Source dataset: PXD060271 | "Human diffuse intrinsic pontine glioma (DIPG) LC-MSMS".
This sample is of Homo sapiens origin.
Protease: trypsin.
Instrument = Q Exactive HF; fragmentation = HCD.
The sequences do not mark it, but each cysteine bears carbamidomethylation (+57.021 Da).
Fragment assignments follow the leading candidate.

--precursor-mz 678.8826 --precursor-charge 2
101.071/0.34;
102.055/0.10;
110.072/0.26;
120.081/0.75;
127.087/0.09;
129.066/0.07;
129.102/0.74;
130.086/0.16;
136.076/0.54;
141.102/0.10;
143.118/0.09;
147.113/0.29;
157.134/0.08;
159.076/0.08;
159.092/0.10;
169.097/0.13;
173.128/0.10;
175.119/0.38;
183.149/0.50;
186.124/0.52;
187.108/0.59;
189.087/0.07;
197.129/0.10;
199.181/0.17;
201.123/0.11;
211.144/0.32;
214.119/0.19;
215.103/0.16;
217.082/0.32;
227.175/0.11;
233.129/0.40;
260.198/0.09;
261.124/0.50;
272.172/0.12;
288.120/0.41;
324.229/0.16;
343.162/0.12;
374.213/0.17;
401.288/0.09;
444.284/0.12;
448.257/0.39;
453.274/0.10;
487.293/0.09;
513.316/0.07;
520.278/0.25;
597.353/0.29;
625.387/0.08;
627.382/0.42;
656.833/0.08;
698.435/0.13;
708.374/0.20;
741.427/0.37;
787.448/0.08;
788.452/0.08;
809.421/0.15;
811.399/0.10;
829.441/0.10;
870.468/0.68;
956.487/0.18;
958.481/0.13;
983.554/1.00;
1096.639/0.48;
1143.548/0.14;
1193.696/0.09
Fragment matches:
102.06: imm. E
136.08: imm. Y
175.12: y(1)
233.13: a(2)
261.12: b(2)
324.23: internal PIL
374.21: b(3)
401.29: y(3)
453.27: internal PILE
487.29: b(4)
597.35: y(10)²⁺
627.38: y(5)
741.43: y(6)
809.42: b(7)-H2O
870.47: y(7)
983.55: y(8)
1096.64: y(9)
1193.70: y(10)
Candidate sequences:
- YPILENPEILR, probability 99%
Mods: none; Formula: C63H101N15O18; Precursor mass error: +4.2 ppm; Explained intensity: 39%; Protein: Cyclin-H (CCNH, P51946); Taxon: Homo sapiens; Precursor neutral mass: 1355.751 Da